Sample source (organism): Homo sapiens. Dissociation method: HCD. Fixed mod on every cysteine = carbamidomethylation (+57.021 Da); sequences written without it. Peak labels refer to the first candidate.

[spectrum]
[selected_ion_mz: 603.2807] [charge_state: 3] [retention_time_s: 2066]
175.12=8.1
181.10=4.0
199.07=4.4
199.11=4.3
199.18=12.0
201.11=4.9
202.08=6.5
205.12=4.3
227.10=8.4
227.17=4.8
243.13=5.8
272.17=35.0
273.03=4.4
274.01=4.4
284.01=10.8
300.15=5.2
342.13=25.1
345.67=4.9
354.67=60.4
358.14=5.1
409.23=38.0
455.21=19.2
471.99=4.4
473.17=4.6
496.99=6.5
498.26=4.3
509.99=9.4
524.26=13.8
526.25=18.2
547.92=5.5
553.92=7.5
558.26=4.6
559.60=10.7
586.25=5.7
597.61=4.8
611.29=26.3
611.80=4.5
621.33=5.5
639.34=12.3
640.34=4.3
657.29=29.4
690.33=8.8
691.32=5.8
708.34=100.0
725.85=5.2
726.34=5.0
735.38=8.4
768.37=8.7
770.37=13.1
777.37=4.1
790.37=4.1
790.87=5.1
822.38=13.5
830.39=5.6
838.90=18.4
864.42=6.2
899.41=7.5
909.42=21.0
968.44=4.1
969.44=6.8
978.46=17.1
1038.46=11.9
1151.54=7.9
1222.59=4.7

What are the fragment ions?
175.12 -> y1+; 272.17 -> y2+; 409.23 -> y3+; 205.12 -> y3++; 524.26 -> y4+; 611.29 -> y5+; 708.34 -> y6+; 354.67 -> y6++; 822.38 -> y7+; 909.42 -> y8+; 455.21 -> y8++; 1038.46 -> y9+; 1151.54 -> y10+; 1222.59 -> y11+; 611.80 -> y11++; 725.85 -> y13++; 790.37 -> y14++; 838.90 -> y15++; 559.60 -> y15+++; 358.14 -> b3+; 473.17 -> b4+; 586.25 -> b5+; 657.29 -> b6+; 770.37 -> b7+; 899.41 -> b8+; 690.33 -> y6-H2O+; 691.32 -> y6-NH3+; 345.67 -> y6-H2O++; 830.39 -> y15-NH3++; 968.44 -> b9-H2O+; 201.11 -> a2+; 558.26 -> a5+; 597.61 -> prec-NH3+++; 199.11 -> internal-PE-CO; 202.08 -> internal-SN; 227.10 -> internal-PE; 243.13 -> internal-LE; 300.15 -> internal-DLA; 342.13 -> internal-PED; 526.25 -> internal-PEDLA; 790.87 -> y14++ iso1

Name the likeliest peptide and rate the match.
1) MPEDLALESNPSDHPR | 0.99